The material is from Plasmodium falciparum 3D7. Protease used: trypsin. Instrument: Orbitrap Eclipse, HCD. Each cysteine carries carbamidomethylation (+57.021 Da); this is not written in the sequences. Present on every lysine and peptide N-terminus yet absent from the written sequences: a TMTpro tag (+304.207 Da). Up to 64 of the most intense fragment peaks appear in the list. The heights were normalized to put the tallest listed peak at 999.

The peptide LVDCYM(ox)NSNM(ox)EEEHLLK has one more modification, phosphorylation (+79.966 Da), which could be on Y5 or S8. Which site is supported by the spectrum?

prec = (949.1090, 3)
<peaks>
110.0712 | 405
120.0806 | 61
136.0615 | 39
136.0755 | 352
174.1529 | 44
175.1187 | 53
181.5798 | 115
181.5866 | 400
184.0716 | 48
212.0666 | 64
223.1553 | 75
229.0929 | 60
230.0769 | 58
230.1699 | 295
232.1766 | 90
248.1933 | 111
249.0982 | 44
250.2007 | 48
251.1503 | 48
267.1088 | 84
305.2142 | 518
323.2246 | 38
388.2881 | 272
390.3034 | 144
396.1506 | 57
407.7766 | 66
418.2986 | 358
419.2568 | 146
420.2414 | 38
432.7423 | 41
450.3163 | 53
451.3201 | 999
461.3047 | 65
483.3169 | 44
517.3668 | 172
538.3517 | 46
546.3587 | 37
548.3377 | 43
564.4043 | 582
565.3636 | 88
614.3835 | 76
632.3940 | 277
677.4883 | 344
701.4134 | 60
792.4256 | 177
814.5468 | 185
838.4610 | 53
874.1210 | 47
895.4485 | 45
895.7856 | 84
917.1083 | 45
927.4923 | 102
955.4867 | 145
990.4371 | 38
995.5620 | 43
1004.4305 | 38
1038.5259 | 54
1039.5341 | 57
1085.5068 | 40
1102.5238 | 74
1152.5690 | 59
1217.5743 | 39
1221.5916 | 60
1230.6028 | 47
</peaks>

S8, not Y5, is consistent with b5+ at 955.4867 and b6+ at 1102.5238. The modification resides on S8; written in full, LVDCYM(ox)NS(ph)NM(ox)EEEHLLK.

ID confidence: secure, 99%
Interpreted peaks: y1+ = 451.32, y2+ = 564.40, whole tag = 305.21, Imm-H = 110.07, b1+ = 418.30, Imm-Y = 136.08, y3+ = 677.49, b3+ = 632.39, y4+ = 814.55, b4+ = 792.43, b2+ = 517.37, b5+ = 955.49, a1+ = 390.30, a5+ = 927.49, internal-EH = 267.11, b3-H2O+ = 614.38, internal-HL-CO = 223.16, b6+ = 1102.52, y4++ = 407.78, b7-CH4SO+ = 1152.57, internal-EEH = 396.15, b6-CH4SO+ isotope = 1039.53, b6-CH4SO+ = 1038.53, internal-HL = 251.15, internal-EH-H2O = 249.10